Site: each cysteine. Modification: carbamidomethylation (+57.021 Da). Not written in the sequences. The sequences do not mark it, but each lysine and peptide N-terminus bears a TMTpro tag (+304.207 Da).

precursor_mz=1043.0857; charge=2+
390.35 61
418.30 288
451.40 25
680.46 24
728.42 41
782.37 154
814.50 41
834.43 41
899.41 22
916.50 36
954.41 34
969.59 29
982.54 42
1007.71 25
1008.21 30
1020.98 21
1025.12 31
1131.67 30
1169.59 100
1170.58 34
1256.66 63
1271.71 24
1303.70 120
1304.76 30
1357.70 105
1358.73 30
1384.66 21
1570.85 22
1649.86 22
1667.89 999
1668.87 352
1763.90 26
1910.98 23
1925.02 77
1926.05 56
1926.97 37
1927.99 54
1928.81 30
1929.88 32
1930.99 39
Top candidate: LPGGVTSPEELWQVLR (prob. 99%)
Formula: C89[13C]7H154N22[15N]2O27
Mass error: -1.1 ppm
Intensity explained: 70%
Protein match: Malonyl CoA-acyl carrier protein transacylase (KY5_7337, A0A291QLM9)
Protein positions: 1576-1591
Observed mass: 2084.157 Da
Order not fixed by the main ion series: P2-V5, P8-E10, W12-L15
Fragment annotation: 814.50 y6; 1169.59 y9; 1256.66 y10; 1357.70 y11; 1667.89 y15; 834.43 y15++; 418.30 b1; 728.42 b5; 916.50 b7; 1271.71 b10; 1384.66 b11; 1910.98 b15; 1649.86 y15-H2O; 390.35 a1; 1170.58 y9 13C; 1358.73 y11 13C; 1668.87 y15 13C

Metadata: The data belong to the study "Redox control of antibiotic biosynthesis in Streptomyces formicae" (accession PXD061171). Sample from Streptomyces formicae. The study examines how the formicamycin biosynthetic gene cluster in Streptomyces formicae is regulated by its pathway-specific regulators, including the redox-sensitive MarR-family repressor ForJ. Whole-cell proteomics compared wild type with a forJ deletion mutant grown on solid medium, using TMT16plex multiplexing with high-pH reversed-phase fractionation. The sample: material: whole-cell biomass; medium: SFM agar; time: 5 days growth. Proteins were proteolysed with trypsin. The peptide ions were fragmented by CID; the mass spectrometer was Orbitrap Eclipse. MS2 resolution: low (0.5 m/z tolerance).